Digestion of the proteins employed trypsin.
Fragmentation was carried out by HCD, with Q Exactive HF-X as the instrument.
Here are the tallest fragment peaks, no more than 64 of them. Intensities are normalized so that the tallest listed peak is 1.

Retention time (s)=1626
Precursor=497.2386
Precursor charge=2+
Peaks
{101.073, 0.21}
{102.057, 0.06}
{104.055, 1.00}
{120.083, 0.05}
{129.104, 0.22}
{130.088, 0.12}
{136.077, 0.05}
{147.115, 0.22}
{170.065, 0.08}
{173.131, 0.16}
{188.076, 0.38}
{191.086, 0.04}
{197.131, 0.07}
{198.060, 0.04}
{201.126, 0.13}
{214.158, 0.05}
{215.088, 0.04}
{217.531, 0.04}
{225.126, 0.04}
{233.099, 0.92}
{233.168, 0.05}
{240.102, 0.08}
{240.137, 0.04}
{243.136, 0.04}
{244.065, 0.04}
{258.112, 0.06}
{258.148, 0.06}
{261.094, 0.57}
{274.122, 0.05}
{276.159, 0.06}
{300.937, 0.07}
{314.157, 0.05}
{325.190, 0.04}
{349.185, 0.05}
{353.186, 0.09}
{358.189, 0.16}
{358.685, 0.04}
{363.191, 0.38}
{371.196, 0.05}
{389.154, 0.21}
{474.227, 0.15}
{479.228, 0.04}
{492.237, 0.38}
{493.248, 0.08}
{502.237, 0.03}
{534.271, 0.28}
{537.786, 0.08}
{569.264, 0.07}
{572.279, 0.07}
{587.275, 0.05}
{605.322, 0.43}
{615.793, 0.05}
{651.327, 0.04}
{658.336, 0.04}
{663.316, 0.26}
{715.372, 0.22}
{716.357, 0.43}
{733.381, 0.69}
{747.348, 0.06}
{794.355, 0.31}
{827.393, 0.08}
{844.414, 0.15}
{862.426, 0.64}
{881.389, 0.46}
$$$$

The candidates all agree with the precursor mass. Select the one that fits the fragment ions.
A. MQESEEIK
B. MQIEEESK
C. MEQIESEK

Select C (MEQIESEK).

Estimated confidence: 0.99
Peak assignments: Imm-Q 101.073, Imm-E 102.057, Imm-M 104.055, y1-H2O 129.104, y1-NH3 130.088, y1 147.115, internal IE-H2O 225.126, a2 233.099, internal EQ-H2O 240.102, internal IE 243.136, internal EQ 258.112, y2-H2O 258.148, b2 261.094, y2 276.159, internal EQI-H2O 353.186, y6-H2O 2+ 358.189, y6-NH3 2+ 358.685, y3 363.191, internal EQI 371.196, b3 389.154, y4-H2O 474.227, y4 492.237, b4 502.237, y5 605.322, y6-H2O 715.372, y6-NH3 716.357, y6 733.381, y7-H2O 844.414, y7 862.426
Apparently also in the isolation window: ISMEGQSSR (2+, m/z 497.74): b2 201.126, y3 349.185, y5 534.271, y6 663.316, y7 794.355, y8 881.389